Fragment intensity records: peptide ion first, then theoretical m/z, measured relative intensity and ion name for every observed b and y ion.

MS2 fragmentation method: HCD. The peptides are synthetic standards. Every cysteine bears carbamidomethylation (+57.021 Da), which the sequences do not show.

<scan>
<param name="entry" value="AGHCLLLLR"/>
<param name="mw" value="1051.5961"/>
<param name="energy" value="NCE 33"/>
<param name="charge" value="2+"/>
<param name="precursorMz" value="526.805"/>
<productMz>129.066 175.119 266.125 288.203 401.287 426.155 462.776 491.287 514.371 539.240 627.455 652.324 765.408 787.486 878.492 924.545 981.566</productMz>
<abundance>2 20 37 9 13 11 100 25 22 7 37 6 5 89 1 2 1</abundance>
<annotation>"b2" "y1" "b3" "y2" "y3" "b4" "y7²⁺" "y8²⁺" "y4" "b5" "y5" "b6" "b7" "y6" "b8" "y7" "y8"</annotation>
</scan>

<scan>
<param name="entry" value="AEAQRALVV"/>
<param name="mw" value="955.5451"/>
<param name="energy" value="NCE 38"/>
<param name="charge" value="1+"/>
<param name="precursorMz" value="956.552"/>
<productMz>201.087 217.155 272.124 400.183 556.284 557.377 627.321 740.405 756.473 839.473</productMz>
<abundance>100 12 49 28 59 20 35 45 89 25</abundance>
<annotation>"b2" "y2" "b3" "b4" "b5" "y5" "b6" "b7" "y7" "b8"</annotation>
</scan>

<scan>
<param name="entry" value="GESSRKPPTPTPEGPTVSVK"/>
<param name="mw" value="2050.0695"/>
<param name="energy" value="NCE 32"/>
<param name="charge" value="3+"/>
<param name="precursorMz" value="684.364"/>
<productMz>147.113 187.071 246.181 274.103 333.213 371.696 420.222 432.282 457.253 470.746 507.777 517.237 519.272 533.329 556.303 569.796 618.323 630.382 645.331 655.354 682.844 687.404 703.880 711.355 742.384 810.405 816.446 839.437 859.939 903.455 913.499 933.010 940.485 952.989 997.531 1014.547 1111.599 1138.585 1212.647 1309.700</productMz>
<abundance>22 13 9 2 16 8 4 4 49 27 5 11 5 1 13 21 2 8 23 1 10 33 7 16 3 17 12 2 8 10 100 3 19 4 2 10 31 8 3 2</abundance>
<annotation>"y1" "b2" "y2" "b3" "y3" "b7²⁺" "b8²⁺" "y4" "y9²⁺" "b9²⁺" "y10²⁺" "b5" "b10²⁺" "y5" "y11²⁺" "b11²⁺" "b12²⁺" "y6" "b6" "y13²⁺" "b13²⁺" "y7" "y14²⁺" "b14²⁺" "b7" "b16²⁺" "y8" "b8" "b17²⁺" "b18²⁺" "y9" "y18²⁺" "b9" "b19²⁺" "y19²⁺" "y10" "y11" "b11" "y12" "y13"</annotation>
</scan>

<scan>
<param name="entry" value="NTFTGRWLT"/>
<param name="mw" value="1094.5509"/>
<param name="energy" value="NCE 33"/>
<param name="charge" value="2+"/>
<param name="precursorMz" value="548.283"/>
<productMz>216.098 363.166 464.214 575.330 632.352 733.399 880.468 981.515</productMz>
<abundance>27 6 3 14 61 100 94 4</abundance>
<annotation>"b2" "b3" "b4" "y4" "y5" "y6" "y7" "y8"</annotation>
</scan>

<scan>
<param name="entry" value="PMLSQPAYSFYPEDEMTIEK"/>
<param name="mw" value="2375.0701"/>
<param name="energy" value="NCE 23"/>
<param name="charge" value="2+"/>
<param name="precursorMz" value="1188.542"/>
<productMz>229.101 276.155 342.185 429.217 557.275 725.365 750.370 888.428 975.460 1074.496 1091.493 1122.529 1254.556 1285.592 1401.624 1488.656 1819.809</productMz>
<abundance>7 7 9 8 100 11 7 30 8 11 66 20 11 30 8 33 23</abundance>
<annotation>"b2" "y2" "b3" "b4" "b5" "b7" "y6" "b8" "b9" "y18²⁺" "y9" "b10" "y10" "b11" "y11" "y12" "y15"</annotation>
</scan>

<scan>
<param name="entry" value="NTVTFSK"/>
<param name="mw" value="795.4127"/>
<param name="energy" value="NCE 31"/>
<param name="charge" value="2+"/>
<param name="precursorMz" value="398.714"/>
<productMz>147.113 216.098 234.145 315.166 381.213 482.261 581.329 682.377</productMz>
<abundance>26 19 67 1 45 100 52 18</abundance>
<annotation>"y1" "b2" "y2" "b3" "y3" "y4" "y5" "y6"</annotation>
</scan>

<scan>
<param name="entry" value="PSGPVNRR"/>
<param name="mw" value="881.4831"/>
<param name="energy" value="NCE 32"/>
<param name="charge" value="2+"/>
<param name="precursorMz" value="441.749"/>
<productMz>175.119 185.092 242.114 331.220 349.706 393.222 641.384 698.406 708.379 785.438</productMz>
<abundance>100 19 17 8 42 38 13 18 17 29</abundance>
<annotation>"y1" "b2" "b3" "y2" "y6²⁺" "y7²⁺" "y5" "y6" "b7" "y7"</annotation>
</scan>

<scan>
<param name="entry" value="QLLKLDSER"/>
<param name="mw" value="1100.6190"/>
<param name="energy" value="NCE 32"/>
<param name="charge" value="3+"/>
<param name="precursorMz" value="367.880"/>
<productMz>175.119 196.100 242.150 304.162 374.203 391.194 430.745 506.221 619.305 747.400 860.484</productMz>
<abundance>45 1 1 13 28 100 7 93 85 13 2</abundance>
<annotation>"y1" "y3²⁺" "b2" "y2" "y6²⁺" "y3" "y7²⁺" "y4" "y5" "y6" "y7"</annotation>
</scan>

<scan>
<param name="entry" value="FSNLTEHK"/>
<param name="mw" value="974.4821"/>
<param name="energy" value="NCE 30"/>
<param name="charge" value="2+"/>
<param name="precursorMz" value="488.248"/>
<productMz>147.113 235.108 284.172 314.177 349.151 371.198 413.214 414.714 462.235 514.262 627.346 692.325 741.389 828.421</productMz>
<abundance>29 46 58 2 16 14 17 31 4 72 54 3 100 100</abundance>
<annotation>"y1" "b2" "y2" "y5²⁺" "b3" "y6²⁺" "y3" "y7²⁺" "b4" "y4" "y5" "b6" "y6" "y7"</annotation>
</scan>

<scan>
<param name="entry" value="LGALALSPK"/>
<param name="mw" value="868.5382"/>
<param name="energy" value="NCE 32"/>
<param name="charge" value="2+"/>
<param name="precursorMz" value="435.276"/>
<productMz>147.113 171.113 242.150 244.166 314.705 331.198 355.234 426.271 444.282 515.319 628.403 699.440 756.461</productMz>
<abundance>16 65 53 100 2 48 2 13 16 49 23 20 60</abundance>
<annotation>"y1" "b2" "b3" "y2" "y6²⁺" "y3" "b4" "b5" "y4" "y5" "y6" "y7" "y8"</annotation>
</scan>

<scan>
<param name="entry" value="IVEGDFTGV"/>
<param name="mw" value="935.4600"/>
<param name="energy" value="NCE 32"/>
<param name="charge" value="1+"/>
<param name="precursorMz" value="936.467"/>
<productMz>118.086 175.108 213.160 276.155 342.202 399.224 423.224 661.319 724.315 762.367</productMz>
<abundance>6 9 100 43 29 23 17 20 12 10</abundance>
<annotation>"y1" "y2" "b2" "y3" "b3" "b4" "y4" "b6" "y7" "b7"</annotation>
</scan>